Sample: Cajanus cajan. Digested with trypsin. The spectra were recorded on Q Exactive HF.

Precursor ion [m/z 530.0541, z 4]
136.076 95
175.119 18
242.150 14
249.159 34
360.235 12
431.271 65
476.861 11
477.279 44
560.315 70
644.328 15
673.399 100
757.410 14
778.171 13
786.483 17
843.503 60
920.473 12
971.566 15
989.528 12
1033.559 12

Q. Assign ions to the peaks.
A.
y1+: 175.119
y3+: 360.235
y4+: 431.271
y5+: 560.315
y6+: 673.399
y7+: 786.483
y8+: 843.503
y9+: 971.566
b8+: 920.473
b9+: 1033.559
y9-H2O++: 477.279
a2+: 249.159
internal-IQ: 242.150
immonium Y: 136.076

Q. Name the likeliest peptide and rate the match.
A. YLDKITGELIQGIIEAGKR
Conf.: secure

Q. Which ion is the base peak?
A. The ion observed at m/z 673.399 is y6+. It represents the last 6 residues (IEAGKR), charge 1+.

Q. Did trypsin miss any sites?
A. 2 (after K4 and K18).